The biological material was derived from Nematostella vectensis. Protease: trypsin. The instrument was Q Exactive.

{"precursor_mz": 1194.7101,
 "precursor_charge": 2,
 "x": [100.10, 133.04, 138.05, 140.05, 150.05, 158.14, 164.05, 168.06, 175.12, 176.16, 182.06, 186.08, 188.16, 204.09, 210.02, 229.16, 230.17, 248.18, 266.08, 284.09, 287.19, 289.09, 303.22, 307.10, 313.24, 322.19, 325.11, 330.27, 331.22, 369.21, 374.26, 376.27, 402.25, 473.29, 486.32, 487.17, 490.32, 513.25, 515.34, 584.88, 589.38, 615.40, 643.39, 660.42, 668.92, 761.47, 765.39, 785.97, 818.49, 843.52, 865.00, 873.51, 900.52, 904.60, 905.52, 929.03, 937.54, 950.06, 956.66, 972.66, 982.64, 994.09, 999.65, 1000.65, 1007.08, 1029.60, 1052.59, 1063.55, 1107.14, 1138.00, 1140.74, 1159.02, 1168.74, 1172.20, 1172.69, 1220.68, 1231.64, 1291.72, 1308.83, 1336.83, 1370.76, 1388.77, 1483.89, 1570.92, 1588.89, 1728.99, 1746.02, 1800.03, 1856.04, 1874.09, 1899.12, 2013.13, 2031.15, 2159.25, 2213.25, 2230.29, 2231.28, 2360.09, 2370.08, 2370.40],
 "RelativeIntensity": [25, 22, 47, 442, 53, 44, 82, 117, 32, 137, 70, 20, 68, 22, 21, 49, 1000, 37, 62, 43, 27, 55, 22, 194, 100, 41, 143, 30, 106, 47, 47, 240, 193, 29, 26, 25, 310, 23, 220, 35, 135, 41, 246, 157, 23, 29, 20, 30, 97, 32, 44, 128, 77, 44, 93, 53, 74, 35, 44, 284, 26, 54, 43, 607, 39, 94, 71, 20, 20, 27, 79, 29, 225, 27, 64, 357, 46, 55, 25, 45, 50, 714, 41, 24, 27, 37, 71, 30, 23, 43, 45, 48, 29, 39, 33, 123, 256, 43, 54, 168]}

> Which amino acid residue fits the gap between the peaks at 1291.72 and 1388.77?
Gap 97.05: proline (P), residue mass 97.05.

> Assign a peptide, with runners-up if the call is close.
(+229.16)-TAIQK(+229.16)PAPAFSGTAVNK(+229.16)
Est. probability: 0.99
Alternative assignments: n/a

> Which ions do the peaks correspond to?
- 230.17: intact tag
- 303.22: a1
- 331.22: b1
- 374.26: a2
- 376.27: y1
- 402.25: b2
- 473.29: y2-NH3
- 486.32: internal-QK(+229.16)
- 490.32: y2
- 515.34: b3
- 589.38: y3
- 615.40: a4
- 643.39: b4
- 660.42: y4
- 668.92: b9(2+)
- 761.47: y5
- 785.97: b11(2+)
- 818.49: y6
- 865.00: b13(2+)
- 873.51: y13(2+)
- 900.52: b14(2+)
- 905.52: y7
- 929.03: y14-NH3(2+)
- 937.54: y14(2+)
- 950.06: b15(2+)
- 972.66: a5
- 982.64: b5-H2O
- 994.09: y15(2+)
- 1000.65: b5
- 1007.08: b16(2+)
- 1029.60: y16(2+)
- 1052.59: y8
- 1140.74: a7
- 1168.74: b7
- 1220.68: y10
- 1291.72: y11
- 1308.83: a9
- 1336.83: b9
- 1370.76: y12-H2O
- 1388.77: y12
- 1483.89: b10
- 1570.92: b11
- 1728.99: b13
- 1746.02: y13
- 1800.03: b14
- 1874.09: y14
- 2013.13: b16

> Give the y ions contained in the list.
y1, y2, y3, y4, y5, y6, y7, y8, y10, y11, y12, y13, y14, y15 and y16.